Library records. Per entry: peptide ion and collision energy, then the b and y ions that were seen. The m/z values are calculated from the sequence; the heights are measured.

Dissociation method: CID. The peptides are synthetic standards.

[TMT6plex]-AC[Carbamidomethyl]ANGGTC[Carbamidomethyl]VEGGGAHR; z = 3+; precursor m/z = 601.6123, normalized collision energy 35
175.119	59	y1+
220.622	20	y4++
249.133	39	y5++
277.643	59	y6++
301.207	59	b1+
312.178	78	y2+
342.165	39	y7++
383.215	39	y3+
391.699	157	y8++
440.236	157	y4+
461.238	98	b2+
471.714	176	y9++
497.258	255	y5+
522.238	196	y10++
532.275	627	b3+
550.749	215	y11++
554.279	940	y6+
579.259	450	y12++
636.281	39	y13++
646.318	118	b4+
671.799	118	y14++
683.322	999	y7+
703.339	118	b5+
751.815	59	y15++
760.361	137	b6+
782.390	274	y8+
814.859	392	b15++
861.409	137	b7+
942.421	98	y9+
1021.439	137	b8+
1043.469	20	y10+
1120.508	59	b9+
1249.550	39	b10+

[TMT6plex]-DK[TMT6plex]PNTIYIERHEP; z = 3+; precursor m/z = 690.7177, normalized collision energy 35
345.197	423	b1+
351.731	192	b2++
382.172	77	y3+
457.279	231	b4++
472.235	77	y7++
507.803	576	b5++
528.777	77	y8++
538.273	192	y4+
564.345	999	b6++
645.877	961	b7++
667.316	269	y5+
702.455	269	b2+
766.940	500	b9++
780.400	231	y6+
844.990	538	b10++
863.478	961	y12++
913.551	154	b4+
943.463	576	y7+
978.041	154	b12++
1056.547	77	y8+
1157.595	38	y9+
1368.691	77	y11+

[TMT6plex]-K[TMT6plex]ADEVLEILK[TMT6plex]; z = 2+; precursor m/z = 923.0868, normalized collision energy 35
376.276	390	y1+
489.360	310	y2+
501.305	50	b5++
557.847	80	b6++
587.428	310	b1+
602.444	360	y3+
622.369	390	b7++
658.465	100	b2+
678.911	170	b8++
731.486	190	y4+
735.453	40	b9++
773.492	999	b3+
844.570	679	y5+
902.535	200	b4+
943.639	160	y6+
1001.603	200	b5+
1072.682	649	y7+
1114.687	190	b6+
1187.708	150	y8+
1243.730	490	b7+
1258.746	290	y9+
1356.814	360	b8+
1469.898	360	b9+

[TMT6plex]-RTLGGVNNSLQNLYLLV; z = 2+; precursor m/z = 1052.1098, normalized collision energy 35
564.820	20	b9++
600.403	20	b3+
621.362	10	b10++
685.391	60	b11++
734.445	20	y6+
742.413	230	b12++
798.955	380	b13++
813.514	30	b6+
862.503	20	y7+
880.486	779	b14++
927.557	40	b7+
937.028	999	b15++
975.587	10	y8+
993.570	619	b16++
1041.600	10	b8+
1128.632	10	b9+
1241.716	30	b10+
1369.775	30	b11+
1483.818	10	b12+
1596.902	30	b13+
1759.965	10	b14+

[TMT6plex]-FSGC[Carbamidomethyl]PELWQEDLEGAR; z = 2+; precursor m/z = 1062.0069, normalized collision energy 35
303.178	70	y3+
377.239	180	b1+
432.220	40	y4+
464.271	170	b2+
521.292	150	b3+
545.304	939	y5+
660.331	230	y6+
681.323	599	b4+
721.849	10	y12++
778.376	20	b5+
789.374	120	y7+
801.865	20	y13++
830.375	10	y14++
907.418	649	b6+
917.432	240	y8+
1020.502	569	b7+
1103.512	430	y9+
1206.582	360	b8+
1216.596	460	y10+
1334.640	180	b9+
1345.638	50	y11+
1442.691	999	y12+
1463.683	190	b10+
1578.710	699	b11+
1602.722	90	y13+
1659.743	200	y14+
1691.794	70	b12+
1746.775	300	y15+
1820.836	220	b13+
1877.858	20	b14+
1948.895	120	b15+

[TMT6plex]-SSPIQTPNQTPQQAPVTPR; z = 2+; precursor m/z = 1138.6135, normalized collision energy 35
373.219	30	y3+
404.234	130	b2+
472.288	10	y4+
501.287	10	b3+
569.341	350	y5+
614.371	180	b4+
640.378	110	y6+
717.378	30	y13++
742.430	390	b5+
768.436	60	y7+
843.477	460	b6+
896.495	40	y8+
937.000	60	y17++
940.530	10	b7+
980.516	40	y18++
993.548	569	y9+
1054.573	50	b8+
1094.595	190	y10+
1182.632	130	b9+
1222.654	60	y11+
1283.679	290	b10+
1336.697	60	y12+
1433.750	999	y13+
1508.791	50	b12+
1534.797	350	y14+
1636.849	100	b13+
1662.856	140	y15+
1707.886	220	b14+
1775.940	30	y16+
1872.993	190	y17+
1904.007	50	b16+
1960.025	60	y18+

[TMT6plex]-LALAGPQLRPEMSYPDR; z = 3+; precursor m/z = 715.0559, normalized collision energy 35
343.254	80	b1+
387.199	30	y3+
414.291	110	b2+
497.719	20	y8++
527.375	130	b3+
550.262	30	y4+
575.369	180	b9++
598.413	140	b4+
623.895	30	b10++
632.311	10	y10++
637.294	30	y5+
655.434	150	b5+
688.417	120	b11++
696.340	20	y11++
744.867	40	y12++
753.937	50	b12++
768.334	120	y6+
773.378	90	y13++
797.453	140	b13++
808.896	130	y14++
865.438	220	y15++
878.984	230	b14++
880.545	150	b7+
897.377	10	y7+
900.957	390	y16++
927.511	10	b15++
985.024	999	b16++
993.629	440	b8+
994.430	559	y8+

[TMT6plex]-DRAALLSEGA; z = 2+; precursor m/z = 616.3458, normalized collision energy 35
345.197	100	b1+
363.151	20	y4+
378.732	80	b5++
435.274	140	b6++
476.235	10	y5+
478.790	210	b7++
501.298	50	b2+
543.311	999	b8++
571.822	310	b9++
572.335	190	b3+
643.372	40	b4+
756.457	80	b5+
869.541	170	b6+
887.495	130	y9+
956.573	60	b7+
1085.615	40	b8+

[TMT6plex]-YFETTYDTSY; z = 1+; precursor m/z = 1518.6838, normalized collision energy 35
540.302	50	b2+
669.345	170	b3+
770.392	140	b4+
871.440	170	b5+
1034.503	140	b6+
1149.530	999	b7+
1250.578	230	b8+
1337.610	210	b9+

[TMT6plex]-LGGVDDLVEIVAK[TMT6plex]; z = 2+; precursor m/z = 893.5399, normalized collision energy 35
343.254	110	b1+
376.276	220	y1+
400.276	60	b2+
447.313	350	y2+
457.297	120	b3+
546.381	280	y3+
556.366	110	b4+
659.465	290	y4+
671.393	619	b5+
786.419	999	b6+
788.508	320	y5+
899.504	270	b7+
998.572	310	b8+
1000.660	669	y7+
1115.687	509	y8+
1127.615	460	b9+
1230.714	170	y9+
1240.699	310	b10+
1329.783	30	y10+
1339.767	280	b11+
1386.804	60	y11+
1410.804	140	b12+
1443.826	220	y12+

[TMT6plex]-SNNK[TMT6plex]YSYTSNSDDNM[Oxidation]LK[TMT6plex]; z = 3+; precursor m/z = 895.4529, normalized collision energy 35
376.276	272	y1+
489.360	91	y2+
533.308	91	b5++
576.824	182	b6++
658.356	272	b7++
708.880	272	b8++
750.438	272	y4+
752.396	91	b9++
809.417	454	b10++
810.375	91	y12++
852.933	272	b11++
865.465	272	y5+
910.447	636	b12++
967.960	999	b13++
980.492	91	y6+
1024.982	91	b14++
1065.609	91	b5+
1067.524	91	y7+
1098.499	182	b15++
1152.641	91	b6+

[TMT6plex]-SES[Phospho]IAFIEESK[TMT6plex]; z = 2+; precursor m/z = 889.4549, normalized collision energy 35
317.202	140	b1+
376.276	999	y1+
417.742	35	y5++
446.245	421	b2+
463.308	386	y2+
491.276	281	y6++
592.350	649	y3+
613.243	35	b3+
666.836	53	y9++
721.393	579	y4+
726.327	88	b4+
731.357	175	y10++
797.364	771	b5+
834.477	719	y5+
944.433	175	b6+
981.545	719	y6+
1052.583	894	y7+
1057.517	333	b7+
1165.667	719	y8+
1186.559	228	b8+
1315.602	123	b9+
1332.665	175	y9+
1402.634	245	b10+